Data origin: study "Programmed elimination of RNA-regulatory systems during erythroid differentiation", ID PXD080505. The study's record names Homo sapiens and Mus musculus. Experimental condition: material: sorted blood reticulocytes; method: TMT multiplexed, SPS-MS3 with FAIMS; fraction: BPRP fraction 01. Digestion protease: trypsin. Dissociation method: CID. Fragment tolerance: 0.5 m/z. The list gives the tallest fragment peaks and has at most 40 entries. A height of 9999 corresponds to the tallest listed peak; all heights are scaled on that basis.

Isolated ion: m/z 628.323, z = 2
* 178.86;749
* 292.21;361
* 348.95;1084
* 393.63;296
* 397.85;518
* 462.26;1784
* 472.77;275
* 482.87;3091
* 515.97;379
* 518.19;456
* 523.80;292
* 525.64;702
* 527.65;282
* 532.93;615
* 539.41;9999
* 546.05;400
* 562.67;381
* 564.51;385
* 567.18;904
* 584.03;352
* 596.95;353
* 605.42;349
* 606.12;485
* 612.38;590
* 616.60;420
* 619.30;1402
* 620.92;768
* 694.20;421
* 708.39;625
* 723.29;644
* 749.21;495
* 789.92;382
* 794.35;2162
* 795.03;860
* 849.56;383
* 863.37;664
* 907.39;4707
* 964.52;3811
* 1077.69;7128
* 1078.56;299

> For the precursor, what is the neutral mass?
The m/z less the proton mass (1.00728), all multiplied by 2, is 1254.631 Da.

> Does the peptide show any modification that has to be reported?
Yes. Reportable: a TMT 6/10/11-plex tag on the N-terminus and carbamidomethylation on C10.

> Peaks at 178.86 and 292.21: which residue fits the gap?
Subtraction gives 113.35, which matches the residue mass of leucine or isoleucine (L/I) (113.08).

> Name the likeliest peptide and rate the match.
1. (tmt)-YGAAMALGIC(cam)	very strong

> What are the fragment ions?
{"178.86": "y1", "292.21": "y2", "348.95": "y3", "462.26": "y4", "863.37": "y9", "723.29": "b5", "794.35": "b6", "907.39": "b7", "964.52": "b8", "1077.69": "b9", "619.30": "precursor-18^2", "1078.56": "b9 iso1"}

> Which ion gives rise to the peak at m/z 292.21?
That's y2 at m/z 292.21, in other words the last 2 residues (IC), charge 1+.

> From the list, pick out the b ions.
b5, b6, b7, b8 and b9.

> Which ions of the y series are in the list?
y1, y2, y3, y4 and y9.